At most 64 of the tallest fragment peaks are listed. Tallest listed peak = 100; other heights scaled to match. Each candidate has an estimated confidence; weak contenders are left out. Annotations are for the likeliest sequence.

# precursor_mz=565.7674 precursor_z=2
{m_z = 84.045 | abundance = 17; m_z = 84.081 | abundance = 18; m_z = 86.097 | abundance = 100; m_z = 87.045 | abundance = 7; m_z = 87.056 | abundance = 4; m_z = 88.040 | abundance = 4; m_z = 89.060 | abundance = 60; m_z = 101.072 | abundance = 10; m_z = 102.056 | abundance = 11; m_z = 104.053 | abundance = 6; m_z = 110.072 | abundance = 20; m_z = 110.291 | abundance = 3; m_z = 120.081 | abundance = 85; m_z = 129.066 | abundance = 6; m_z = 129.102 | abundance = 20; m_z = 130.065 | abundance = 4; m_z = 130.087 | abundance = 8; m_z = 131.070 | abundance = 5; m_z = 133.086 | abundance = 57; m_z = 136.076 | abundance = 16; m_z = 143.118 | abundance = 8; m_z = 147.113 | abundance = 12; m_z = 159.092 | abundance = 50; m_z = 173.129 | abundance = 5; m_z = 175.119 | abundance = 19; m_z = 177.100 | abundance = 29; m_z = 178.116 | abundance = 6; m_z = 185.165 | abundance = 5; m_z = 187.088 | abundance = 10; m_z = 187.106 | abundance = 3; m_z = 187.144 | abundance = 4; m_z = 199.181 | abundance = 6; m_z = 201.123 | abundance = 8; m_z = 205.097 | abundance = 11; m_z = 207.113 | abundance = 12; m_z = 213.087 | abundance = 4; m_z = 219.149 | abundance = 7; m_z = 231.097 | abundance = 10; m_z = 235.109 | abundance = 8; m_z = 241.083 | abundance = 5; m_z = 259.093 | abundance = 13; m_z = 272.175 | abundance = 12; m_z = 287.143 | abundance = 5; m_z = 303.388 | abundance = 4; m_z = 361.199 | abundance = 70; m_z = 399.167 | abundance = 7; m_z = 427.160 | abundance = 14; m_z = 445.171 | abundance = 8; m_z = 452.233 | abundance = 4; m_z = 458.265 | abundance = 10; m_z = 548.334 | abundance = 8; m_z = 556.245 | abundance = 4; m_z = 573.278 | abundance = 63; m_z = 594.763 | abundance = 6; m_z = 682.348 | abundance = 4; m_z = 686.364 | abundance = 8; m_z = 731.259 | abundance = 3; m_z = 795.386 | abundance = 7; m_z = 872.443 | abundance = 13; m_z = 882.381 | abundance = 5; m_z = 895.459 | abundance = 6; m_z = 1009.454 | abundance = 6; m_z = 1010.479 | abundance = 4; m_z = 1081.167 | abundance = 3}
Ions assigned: y1+ at 175.119; y2+ at 361.199; y4+ at 573.278; y4++ at 287.143; y5+ at 686.364; y6+ at 872.443; b2+ at 259.093; b3+ at 445.171; b2-H2O+ at 241.083; b3-H2O+ at 427.160; a1+ at 102.056; a2+ at 231.097; PD internal at 213.087; PDW internal at 399.167; imm. E-H2O at 84.045; imm. L/I at 86.097; imm. D at 88.040; imm. W at 159.092
Best match: EEWIPDWR
Confidence: high, 98%
PTMs: none; Elemental formula: C53H71N13O15; Intensity explained: 43%; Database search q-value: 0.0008; Protein match: DNA-directed RNA polymerase III subunit RPC7 (POLR3G, O15318); Position in protein: 97-104; Species: Homo sapiens; Residues whose order the peaks leave open: P5-D6

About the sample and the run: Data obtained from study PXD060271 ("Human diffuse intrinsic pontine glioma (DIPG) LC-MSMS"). In terms of species, the sample is from Homo sapiens. Protein digestion was performed with trypsin. Spectra were acquired by HCD fragmentation; the instrument was Q Exactive HF.